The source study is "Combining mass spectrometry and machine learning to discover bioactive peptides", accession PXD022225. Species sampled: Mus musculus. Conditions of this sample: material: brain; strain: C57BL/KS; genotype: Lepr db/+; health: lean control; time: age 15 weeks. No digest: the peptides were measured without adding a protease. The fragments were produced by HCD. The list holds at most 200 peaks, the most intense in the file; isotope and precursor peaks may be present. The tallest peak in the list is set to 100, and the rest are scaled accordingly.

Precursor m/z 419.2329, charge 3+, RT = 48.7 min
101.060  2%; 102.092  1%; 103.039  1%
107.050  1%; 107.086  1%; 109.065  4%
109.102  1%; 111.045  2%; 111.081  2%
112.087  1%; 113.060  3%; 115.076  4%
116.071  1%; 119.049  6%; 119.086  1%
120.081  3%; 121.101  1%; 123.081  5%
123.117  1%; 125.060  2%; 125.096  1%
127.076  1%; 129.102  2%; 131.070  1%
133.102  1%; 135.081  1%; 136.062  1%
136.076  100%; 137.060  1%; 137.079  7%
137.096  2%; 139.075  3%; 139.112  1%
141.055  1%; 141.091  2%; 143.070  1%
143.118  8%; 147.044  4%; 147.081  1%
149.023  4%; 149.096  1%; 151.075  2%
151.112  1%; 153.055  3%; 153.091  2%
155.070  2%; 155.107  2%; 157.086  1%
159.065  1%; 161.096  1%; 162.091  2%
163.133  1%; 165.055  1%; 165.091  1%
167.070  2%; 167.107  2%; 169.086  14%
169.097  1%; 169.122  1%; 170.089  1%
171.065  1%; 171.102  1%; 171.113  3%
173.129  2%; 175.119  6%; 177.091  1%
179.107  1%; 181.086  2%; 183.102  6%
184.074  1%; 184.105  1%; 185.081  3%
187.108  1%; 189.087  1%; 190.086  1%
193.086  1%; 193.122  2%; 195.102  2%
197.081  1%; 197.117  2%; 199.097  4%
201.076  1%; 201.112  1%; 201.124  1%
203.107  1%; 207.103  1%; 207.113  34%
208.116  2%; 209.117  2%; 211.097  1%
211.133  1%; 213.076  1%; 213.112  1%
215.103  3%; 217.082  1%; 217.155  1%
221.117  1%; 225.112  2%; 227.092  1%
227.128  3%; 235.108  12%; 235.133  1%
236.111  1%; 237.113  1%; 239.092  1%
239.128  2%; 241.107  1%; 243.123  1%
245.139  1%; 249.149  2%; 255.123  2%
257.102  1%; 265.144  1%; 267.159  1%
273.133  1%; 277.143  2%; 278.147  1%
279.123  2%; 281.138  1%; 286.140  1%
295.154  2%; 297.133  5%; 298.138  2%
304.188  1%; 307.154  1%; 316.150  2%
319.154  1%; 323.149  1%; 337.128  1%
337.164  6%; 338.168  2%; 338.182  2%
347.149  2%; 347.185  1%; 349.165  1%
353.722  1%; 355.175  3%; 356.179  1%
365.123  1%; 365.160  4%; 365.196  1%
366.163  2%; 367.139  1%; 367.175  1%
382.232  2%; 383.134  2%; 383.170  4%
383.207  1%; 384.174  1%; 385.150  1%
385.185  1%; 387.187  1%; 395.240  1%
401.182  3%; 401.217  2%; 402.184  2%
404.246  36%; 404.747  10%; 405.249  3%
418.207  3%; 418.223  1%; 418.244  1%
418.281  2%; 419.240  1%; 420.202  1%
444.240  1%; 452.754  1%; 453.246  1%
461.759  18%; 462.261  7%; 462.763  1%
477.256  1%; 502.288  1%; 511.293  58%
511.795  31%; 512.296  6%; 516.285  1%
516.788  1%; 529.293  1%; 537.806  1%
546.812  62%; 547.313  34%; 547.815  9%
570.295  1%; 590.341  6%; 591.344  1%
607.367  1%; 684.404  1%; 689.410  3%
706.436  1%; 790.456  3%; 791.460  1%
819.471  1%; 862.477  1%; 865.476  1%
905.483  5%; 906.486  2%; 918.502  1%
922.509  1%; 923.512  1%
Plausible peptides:
1. YAVDTVLRYR | almost certain
Modifications: none
Elemental formula: C57H90N16O16
Backbone bonds with an ion: 8 of 9
Protein: Brevican core protein (Bcan, Q61361)
Observed mass: 1254.677 Da
Stretches of unproven order: L7-R8
Interpreted peaks:
- y1, 175.119
- y2, 338.182
- y4, 607.367
- y4++, 304.188
- y5, 706.436
- y5++, 353.722
- y6++, 404.246
- y7, 922.509
- y7++, 461.759
- y8++, 511.293
- y9++, 546.812
- b2, 235.108
- b8, 918.502
- y3-NH3, 477.256
- y4-NH3, 590.341
- y5-NH3, 689.410
- y6-NH3, 790.456
- y6-H2O++, 395.240
- y7-NH3, 905.483
- y7-H2O++, 452.754
- y7-NH3++, 453.246
- y8-H2O++, 502.288
- y9-H2O++, 537.806
- a2, 207.113
- internal-AV-CO, 143.118
- internal-AV, 171.113
- internal-TV-CO, 173.129
- internal-VD-CO, 187.108
- internal-DT-CO, 189.087
- internal-TV, 201.124
- internal-VD, 215.103
- internal-DT, 217.082
- internal-AVD, 286.140
- internal-VDT-H2O, 298.138
- internal-VDT, 316.150
- internal-AVDT, 387.187
- R-NH3 immonium, 112.087
- Y immonium, 136.076
- Y immonium isotope, 137.079
- a2 isotope, 208.116
- b2 isotope, 236.111
- y6++ isotope, 404.747
- y6++ 2nd isotope, 405.249
- y7++ isotope, 462.261
- y7++ 2nd isotope, 462.763
- y8++ isotope, 511.795
- y8++ 2nd isotope, 512.296
- y9++ isotope, 547.313
- y9++ 2nd isotope, 547.815
- y4-NH3 isotope, 591.344
- y6-NH3 isotope, 791.460
- y7-NH3 isotope, 906.486
- y7 isotope, 923.512